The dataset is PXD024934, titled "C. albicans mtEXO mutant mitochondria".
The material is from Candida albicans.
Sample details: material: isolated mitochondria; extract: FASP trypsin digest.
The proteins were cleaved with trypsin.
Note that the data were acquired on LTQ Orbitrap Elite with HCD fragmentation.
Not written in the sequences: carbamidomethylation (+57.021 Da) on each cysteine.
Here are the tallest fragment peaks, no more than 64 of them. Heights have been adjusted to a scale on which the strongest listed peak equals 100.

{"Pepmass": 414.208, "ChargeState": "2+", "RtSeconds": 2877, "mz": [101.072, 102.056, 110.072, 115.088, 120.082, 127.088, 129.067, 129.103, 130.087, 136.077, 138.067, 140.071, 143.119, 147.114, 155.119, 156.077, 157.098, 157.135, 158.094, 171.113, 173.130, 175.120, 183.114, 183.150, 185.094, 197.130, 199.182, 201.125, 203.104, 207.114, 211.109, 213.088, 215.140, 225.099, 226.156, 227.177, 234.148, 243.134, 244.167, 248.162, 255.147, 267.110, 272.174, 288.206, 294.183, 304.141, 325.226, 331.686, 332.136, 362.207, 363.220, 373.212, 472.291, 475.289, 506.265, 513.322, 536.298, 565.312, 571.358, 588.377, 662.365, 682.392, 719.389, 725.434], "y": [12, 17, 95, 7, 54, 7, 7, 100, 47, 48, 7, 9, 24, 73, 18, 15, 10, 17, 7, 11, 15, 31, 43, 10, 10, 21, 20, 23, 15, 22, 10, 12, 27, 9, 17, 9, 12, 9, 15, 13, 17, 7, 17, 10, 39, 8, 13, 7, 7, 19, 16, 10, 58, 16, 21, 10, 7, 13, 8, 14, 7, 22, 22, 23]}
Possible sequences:
1. PSHPDFK 0.90
PTMs: none
Formula: C38H54N10O11
Theoretical neutral mass: 826.3974 Da
Bond coverage: 4 of 6
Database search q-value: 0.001
Protein: Serine hydrolase (CAALFM_C307700WA, Q5ADX4)
Termini: one end was not made by the enzyme
Peak identities:
  110.07 imm. H
  120.08 imm. F
  129.10 y1-H2O+
  130.09 y1-NH3+
  147.11 y1+
  157.10 a2+
  185.09 b2+
  294.18 y2+
  304.14 b3-H2O+
  506.27 y4+